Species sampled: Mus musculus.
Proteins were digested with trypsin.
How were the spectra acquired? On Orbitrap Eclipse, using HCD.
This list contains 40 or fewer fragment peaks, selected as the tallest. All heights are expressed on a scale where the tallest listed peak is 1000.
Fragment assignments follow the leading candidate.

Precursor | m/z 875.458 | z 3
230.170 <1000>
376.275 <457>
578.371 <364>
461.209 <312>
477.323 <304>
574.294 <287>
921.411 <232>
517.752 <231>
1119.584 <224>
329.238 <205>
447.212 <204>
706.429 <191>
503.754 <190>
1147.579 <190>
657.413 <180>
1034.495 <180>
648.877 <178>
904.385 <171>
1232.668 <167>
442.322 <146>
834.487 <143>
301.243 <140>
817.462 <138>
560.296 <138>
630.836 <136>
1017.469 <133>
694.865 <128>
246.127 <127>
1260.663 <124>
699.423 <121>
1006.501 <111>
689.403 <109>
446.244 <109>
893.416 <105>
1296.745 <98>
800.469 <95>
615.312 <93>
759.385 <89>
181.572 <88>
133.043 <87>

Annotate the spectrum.
376.275 = y1 +K[TMT6plex] | 477.323 = y2 +T | 578.371 = y3 +T | 706.429 = y4 +Q | 834.487 = y5 +Q | 921.411 = b5 | 461.209 = b5 2+ | 1034.495 = b6 +L | 517.752 = b6 2+ | 1147.579 = b7 +L | 574.294 = b7 2+ | 1260.663 = b8 +L | 630.836 = b8 2+ | 694.865 = b9 2+ +Q | 759.385 = b10 2+ +E | 689.403 = y4-NH3 | 817.462 = y5-NH3 | 615.312 = b3-NH3 | 904.385 = b5-NH3 | 1017.469 = b6-NH3 | 893.416 = a5 | 1006.501 = a6 | 1119.584 = a7 | 1232.668 = a8 | 133.043 = immonium C(cam) | 230.170 = cleaved tag

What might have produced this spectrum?
[TMT6plex]-MRDC[Carbamidomethyl]ELLLQEC[Carbamidomethyl]IQQTTK[TMT6plex] (prob. 99%)

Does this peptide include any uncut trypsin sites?
1, C-terminal to R2.

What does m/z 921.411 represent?
The signal at m/z 921.411 is annotated b5: the first 5 residues (MRDCE), charge 1+.

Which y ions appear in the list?
y1, y2, y3, y4 and y5.

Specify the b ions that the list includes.
b5, b6, b7, b8, b9 and b10.